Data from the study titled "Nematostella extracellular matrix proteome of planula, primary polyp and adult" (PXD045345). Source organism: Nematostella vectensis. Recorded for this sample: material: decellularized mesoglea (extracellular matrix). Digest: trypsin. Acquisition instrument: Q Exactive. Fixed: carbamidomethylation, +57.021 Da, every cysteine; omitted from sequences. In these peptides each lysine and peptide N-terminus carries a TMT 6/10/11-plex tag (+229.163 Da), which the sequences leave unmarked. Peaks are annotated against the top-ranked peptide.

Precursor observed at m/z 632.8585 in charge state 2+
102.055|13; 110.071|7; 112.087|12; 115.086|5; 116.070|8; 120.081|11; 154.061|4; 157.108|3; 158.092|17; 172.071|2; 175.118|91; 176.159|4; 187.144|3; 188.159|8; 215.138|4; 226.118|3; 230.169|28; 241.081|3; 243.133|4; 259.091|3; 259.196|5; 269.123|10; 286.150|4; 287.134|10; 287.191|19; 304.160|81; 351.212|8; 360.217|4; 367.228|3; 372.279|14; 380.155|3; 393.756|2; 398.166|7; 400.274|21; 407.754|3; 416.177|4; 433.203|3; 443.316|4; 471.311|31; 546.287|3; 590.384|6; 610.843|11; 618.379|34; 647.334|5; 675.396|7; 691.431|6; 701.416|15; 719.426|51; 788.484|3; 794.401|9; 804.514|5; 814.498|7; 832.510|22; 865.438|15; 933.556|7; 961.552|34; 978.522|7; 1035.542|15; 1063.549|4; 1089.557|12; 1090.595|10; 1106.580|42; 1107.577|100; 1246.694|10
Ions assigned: 175.118 is y1 +R; 304.160 is y2 +E; 433.203 is y3 +E; 546.287 is y4 +L; 647.334 is y5 +T; 794.401 is y6 +F; 865.438 is y7 +A; 978.522 is y8 +L; 287.191 is b1 +G; 400.274 is b2 +L; 471.311 is b3 +A; 618.379 is b4 +F; 719.426 is b5 +T; 832.510 is b6 +L; 961.552 is b7 +E; 1090.595 is b8 +E; 157.108 is y1-18; 158.092 is y1-17; 286.150 is y2-18; 287.134 is y2-17; 416.177 is y3-17; 701.416 is b5-18; 814.498 is b6-18; 259.196 is a1; 372.279 is a2; 443.316 is a3; 590.384 is a4; 691.431 is a5; 804.514 is a6; 933.556 is a7; 187.144 is internal TL-28; 215.138 is internal TL; 241.081 is internal EE-18; 243.133 is internal LE; 259.091 is internal EE; 102.055 is Imm-E; 112.087 is Imm-R-17; 120.081 is Imm-F; 230.169 is tag ion
Matches:
1. GLAFTLEER | secure
PTMs: only the fixed ones
Molecular formula: C54[13C]4H94N13[15N]O17
Calculated mass: 1263.7026 Da
Error: -0.1 ppm
Observed mass: 1263.702 Da